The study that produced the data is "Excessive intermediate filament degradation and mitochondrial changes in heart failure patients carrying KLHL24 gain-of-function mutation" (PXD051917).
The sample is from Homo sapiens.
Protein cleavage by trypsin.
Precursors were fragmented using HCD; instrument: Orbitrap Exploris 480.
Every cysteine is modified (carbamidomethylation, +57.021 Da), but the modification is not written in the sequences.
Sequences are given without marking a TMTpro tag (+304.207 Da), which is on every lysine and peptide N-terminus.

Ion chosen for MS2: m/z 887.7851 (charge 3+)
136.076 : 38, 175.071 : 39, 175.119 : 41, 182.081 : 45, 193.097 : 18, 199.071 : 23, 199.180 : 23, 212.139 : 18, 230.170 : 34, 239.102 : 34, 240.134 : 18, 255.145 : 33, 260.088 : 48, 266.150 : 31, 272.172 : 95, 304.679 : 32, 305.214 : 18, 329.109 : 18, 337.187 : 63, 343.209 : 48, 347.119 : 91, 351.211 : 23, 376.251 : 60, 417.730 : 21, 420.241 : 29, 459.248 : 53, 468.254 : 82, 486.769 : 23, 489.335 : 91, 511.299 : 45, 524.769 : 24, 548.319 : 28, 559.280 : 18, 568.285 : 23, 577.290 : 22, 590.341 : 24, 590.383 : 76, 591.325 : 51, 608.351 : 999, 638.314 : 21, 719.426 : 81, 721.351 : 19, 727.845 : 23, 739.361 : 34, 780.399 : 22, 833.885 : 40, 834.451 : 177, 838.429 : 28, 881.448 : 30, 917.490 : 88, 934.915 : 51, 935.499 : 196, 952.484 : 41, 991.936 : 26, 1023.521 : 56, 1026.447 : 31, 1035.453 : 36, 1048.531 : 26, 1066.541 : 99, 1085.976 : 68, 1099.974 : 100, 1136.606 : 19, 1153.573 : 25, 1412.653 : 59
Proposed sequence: ALTEDTMSSGDLLAATGDPPAAPR, probability 0.99
Mods: only the fixed ones
Precursor mass error: +1.8 ppm
Backbone bonds with an ion: 19 of 23
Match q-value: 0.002
Protein: Regulator of G-protein signaling 3 (RGS3, P49796)
Residues: 828-851
Taxon: Homo sapiens
Neutral mass: 2660.333 Da
Residues whose order the peaks leave open: S9-D11, G17-D18, P20-A21
Fragment matches: 175.071 = int(SS), 175.119 = y1, 240.134 = int(PAA), 255.145 = y2-NH3, 260.088 = int(SGD), 266.150 = int(PPA), 272.172 = y2, 304.679 = y6++, 305.214 = cleaved tag, 337.187 = int(PPAA), 343.209 = y3, 347.119 = int(SSGD), 376.251 = b1, 489.335 = b2, 511.299 = y5, 590.383 = b3, 591.325 = y6-NH3, 608.351 = y6, 719.426 = b4, 780.399 = y8, 834.451 = b5, 881.448 = y9, 917.490 = b6-H2O, 935.499 = b6, 952.484 = y10, 1023.521 = y11, 1048.531 = b7-H2O, 1066.541 = b7, 1136.606 = y12, 1153.573 = b8, 1412.653 = b11